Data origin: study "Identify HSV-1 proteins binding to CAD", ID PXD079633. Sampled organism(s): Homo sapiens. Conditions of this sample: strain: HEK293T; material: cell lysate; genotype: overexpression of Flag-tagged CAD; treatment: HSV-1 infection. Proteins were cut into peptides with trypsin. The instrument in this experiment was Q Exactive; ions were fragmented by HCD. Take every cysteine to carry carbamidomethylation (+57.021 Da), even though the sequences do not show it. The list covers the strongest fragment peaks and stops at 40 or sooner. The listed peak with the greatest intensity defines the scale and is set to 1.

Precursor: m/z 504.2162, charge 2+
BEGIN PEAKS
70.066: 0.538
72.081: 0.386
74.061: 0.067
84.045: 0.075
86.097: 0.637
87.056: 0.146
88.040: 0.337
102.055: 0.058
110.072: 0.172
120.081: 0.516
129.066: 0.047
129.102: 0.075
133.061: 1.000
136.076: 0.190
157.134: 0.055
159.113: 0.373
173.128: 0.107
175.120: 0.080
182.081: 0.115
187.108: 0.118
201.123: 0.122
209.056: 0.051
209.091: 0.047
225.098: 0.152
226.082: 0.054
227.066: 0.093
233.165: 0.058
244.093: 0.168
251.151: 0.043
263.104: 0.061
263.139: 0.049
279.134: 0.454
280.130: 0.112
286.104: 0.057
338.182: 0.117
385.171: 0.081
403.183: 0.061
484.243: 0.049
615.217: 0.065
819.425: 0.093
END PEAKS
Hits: {"DQM[Oxidation]SHLFN": "near certain"}
Modified residues: oxidation on M3
Elemental formula: C42H62N12O15S
Calculated mass: 1006.4178 Da
Error: +0.0 ppm
Explained intensity: 53%
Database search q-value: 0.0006
Protein match: Multifunctional protein CAD (CAD, P27708)
Species: Homo sapiens
Precursor neutral mass: 1006.418 Da
Stretches of unproven order: D1-Q2, M3-H5
Fragment matches: 84.05 = imm Q-NH3, 86.10 = imm L/I, 87.06 = imm N, 88.04 = a1, 110.07 = imm H, 120.08 = imm F, 133.06 = y1, 225.10 = int. SH, 226.08 = b2-H2O, 227.07 = b2-NH3, 244.09 = b2, 251.15 = int. HL, 263.10 = y2-NH3, 280.13 = y2, 338.18 = int. SHL, 615.22 = b5